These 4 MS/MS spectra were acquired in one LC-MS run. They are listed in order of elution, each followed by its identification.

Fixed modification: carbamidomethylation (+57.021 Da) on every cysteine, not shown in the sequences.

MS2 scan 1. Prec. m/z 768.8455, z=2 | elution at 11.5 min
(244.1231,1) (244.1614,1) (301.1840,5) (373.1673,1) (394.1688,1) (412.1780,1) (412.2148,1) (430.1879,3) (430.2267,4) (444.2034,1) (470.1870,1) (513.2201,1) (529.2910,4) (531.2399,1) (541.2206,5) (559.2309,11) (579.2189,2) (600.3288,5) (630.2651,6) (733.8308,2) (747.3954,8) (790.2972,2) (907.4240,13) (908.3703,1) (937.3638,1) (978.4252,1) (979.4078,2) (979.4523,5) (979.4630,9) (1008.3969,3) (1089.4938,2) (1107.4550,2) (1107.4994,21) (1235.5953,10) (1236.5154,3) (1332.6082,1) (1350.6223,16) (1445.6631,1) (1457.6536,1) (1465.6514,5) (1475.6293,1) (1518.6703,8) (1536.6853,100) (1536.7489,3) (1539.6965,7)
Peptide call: GEDGFPGFKGDEGPK
P(correct): 90%
Fragment annotation:
* 1536.69 = prec
* 1350.62 = y13
* 1235.60 = y12
* 301.18 = y3
* 430.23 = y4
* 1236.52 = b12
* 1107.46 = b11
* 412.21 = y4-H2O
* 1332.61 = y13-H2O
* 244.16 = y2

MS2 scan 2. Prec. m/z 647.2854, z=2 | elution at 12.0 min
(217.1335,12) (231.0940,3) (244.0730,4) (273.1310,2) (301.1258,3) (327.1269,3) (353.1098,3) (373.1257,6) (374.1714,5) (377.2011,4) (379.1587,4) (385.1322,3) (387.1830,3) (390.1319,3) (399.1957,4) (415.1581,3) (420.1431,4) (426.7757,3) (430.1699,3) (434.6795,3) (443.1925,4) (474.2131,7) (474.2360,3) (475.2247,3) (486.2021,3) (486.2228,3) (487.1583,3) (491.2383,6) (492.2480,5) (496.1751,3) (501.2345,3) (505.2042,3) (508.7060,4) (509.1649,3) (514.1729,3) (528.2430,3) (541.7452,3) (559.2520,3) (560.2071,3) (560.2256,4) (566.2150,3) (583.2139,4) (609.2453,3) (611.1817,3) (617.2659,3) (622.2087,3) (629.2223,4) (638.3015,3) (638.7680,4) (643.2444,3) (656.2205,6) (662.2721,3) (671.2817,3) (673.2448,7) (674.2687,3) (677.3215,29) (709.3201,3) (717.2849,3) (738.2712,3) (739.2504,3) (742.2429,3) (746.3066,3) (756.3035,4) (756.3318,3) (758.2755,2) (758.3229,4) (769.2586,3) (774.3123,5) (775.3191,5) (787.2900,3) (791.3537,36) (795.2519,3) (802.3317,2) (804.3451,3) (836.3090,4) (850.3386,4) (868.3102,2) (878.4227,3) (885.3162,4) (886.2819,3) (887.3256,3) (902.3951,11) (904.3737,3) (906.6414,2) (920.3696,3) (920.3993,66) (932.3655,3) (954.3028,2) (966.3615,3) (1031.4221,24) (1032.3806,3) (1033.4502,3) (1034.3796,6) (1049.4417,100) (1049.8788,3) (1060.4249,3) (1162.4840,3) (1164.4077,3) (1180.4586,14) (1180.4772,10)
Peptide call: LMEENWNTEK
P(correct): 99%
Fragment annotation:
* 1049.44 = y8
* 920.40 = y7
* 791.35 = y6
* 677.32 = y5
* 1031.42 = y8-H2O
* 217.13 = a2
* 902.40 = y7-H2O
* 1180.48 = y9
* 474.21 = y4-NH3
* 491.24 = y4
* 374.17 = b3
* 377.20 = y3
* 638.77 = prec-NH3++
* 390.13 = int. MEE
* 231.09 = int. TE
* 1162.48 = y9-H2O
* 301.13 = int. NW
* 430.17 = int. ENW
* 617.27 = b5
* 387.18 = y6-H2O++
* 273.13 = int. NW-CO

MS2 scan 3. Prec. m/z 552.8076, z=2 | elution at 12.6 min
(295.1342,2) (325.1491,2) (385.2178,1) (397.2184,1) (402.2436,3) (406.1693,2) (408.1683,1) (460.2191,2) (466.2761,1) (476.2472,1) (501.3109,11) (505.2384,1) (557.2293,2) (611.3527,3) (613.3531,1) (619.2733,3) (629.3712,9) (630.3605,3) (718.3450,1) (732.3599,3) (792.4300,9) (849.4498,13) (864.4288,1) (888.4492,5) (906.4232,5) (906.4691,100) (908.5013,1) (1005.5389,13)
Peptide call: VVGGYQVNIR
P(correct): 99%
Fragment annotation:
* 906.47 = y8
* 1005.54 = y9
* 849.45 = y7
* 501.31 = y4
* 792.43 = y6
* 629.37 = y5
* 402.24 = y3
* 406.17 = int. GGYQ
* 476.25 = b5
* 505.24 = int. YQVN
* 385.22 = y3-NH3

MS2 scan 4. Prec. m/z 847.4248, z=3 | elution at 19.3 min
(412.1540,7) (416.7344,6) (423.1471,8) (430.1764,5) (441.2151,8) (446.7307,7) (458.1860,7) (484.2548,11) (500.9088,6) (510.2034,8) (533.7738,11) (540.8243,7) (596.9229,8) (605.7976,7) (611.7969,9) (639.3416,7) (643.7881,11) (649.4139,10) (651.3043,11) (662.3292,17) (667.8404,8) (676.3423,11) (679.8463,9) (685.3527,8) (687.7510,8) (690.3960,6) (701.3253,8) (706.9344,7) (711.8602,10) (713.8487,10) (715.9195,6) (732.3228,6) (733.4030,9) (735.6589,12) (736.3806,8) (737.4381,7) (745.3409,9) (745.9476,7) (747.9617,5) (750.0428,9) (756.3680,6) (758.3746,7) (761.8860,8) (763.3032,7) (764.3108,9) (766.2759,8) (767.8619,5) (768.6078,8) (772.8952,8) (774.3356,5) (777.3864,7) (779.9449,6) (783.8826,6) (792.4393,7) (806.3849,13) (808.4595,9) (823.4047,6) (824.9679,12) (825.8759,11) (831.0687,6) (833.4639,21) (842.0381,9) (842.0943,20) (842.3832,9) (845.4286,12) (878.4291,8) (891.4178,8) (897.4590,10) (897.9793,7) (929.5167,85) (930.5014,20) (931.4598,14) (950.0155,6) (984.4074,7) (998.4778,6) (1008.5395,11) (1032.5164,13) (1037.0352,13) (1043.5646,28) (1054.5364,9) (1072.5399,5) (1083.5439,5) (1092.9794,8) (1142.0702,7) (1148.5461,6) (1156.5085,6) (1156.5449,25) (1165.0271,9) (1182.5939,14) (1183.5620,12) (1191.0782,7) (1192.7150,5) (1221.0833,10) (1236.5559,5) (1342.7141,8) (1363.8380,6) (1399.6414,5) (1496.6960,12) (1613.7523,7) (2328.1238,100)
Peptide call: VIYENEIHALWENPPSNIVFR
P(correct): 90%
Fragment annotation:
* 2328.12 = y19
* 929.52 = y8
* 1043.56 = y9
* 1182.59 = b10
* 806.38 = b13++
* 676.34 = b11-NH3++
* 1221.08 = y20++
* 679.85 = y11++
* 736.38 = y12++
* 416.73 = y7++
* 998.48 = b8

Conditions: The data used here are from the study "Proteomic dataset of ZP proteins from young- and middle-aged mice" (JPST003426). The sample was taken from Mus musculus. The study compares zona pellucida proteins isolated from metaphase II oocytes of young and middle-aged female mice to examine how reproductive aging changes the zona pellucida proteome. Sample conditions: material: zona pellucida from MII oocytes. Protease: trypsin.